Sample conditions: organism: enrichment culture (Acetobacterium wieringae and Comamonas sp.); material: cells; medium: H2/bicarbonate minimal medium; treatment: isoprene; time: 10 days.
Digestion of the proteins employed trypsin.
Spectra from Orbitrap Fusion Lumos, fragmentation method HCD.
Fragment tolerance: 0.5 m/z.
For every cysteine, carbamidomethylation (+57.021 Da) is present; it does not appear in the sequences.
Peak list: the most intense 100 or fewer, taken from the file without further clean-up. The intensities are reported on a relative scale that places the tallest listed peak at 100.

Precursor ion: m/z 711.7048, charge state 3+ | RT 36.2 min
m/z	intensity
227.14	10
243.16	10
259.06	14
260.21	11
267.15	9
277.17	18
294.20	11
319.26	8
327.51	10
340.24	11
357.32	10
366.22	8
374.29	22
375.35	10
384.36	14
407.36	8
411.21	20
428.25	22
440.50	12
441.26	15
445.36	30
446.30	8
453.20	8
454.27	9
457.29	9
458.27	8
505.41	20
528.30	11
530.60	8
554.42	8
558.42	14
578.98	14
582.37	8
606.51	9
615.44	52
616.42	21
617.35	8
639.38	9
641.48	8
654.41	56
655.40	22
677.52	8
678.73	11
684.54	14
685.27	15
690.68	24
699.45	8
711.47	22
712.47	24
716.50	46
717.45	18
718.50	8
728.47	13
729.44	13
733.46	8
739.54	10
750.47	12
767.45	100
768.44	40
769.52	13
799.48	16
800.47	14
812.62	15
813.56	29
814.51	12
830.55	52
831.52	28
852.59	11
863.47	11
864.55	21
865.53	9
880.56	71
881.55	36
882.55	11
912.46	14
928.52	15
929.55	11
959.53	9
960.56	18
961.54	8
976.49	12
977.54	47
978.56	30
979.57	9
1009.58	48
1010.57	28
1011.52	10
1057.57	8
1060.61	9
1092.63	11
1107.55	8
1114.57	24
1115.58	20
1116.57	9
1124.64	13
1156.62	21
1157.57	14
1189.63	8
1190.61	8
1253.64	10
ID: KGQNPELIEM[Oxidation]FNTGLANLK
Estimated confidence: near certain
Mods: oxidation on M10 | Bond coverage: 13 of 18 | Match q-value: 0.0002 | Observed mass: 2132.093 Da | Order taken from the database: K1-N4, P5-E6, L18-K19
Ion assignments:
260.21	y2
374.29	y3
384.36	b7(2+)
411.21	b4-NH3
428.25	b4
445.36	y4
446.30	y4 M+1
505.41	b9(2+)
558.42	y5
578.98	b10(2+)
615.44	y6
616.42	y6 M+1
654.41	b6
655.40	b6 M+1
699.45	y7-NH3
716.50	y7
717.45	y7 M+1
750.47	b7-NH3
767.45	b7
768.44	b7 M+1
830.55	y8
831.52	y8 M+1
852.59	a8
863.47	b8-NH3
880.56	b8 or b16(2+)
977.54	y9
978.56	y9 M+1
1009.58	b9
1010.57	b9 M+1
1107.55	y10-NH3
1124.64	y10
1156.62	b10
1157.57	b10 M+1
1253.64	y11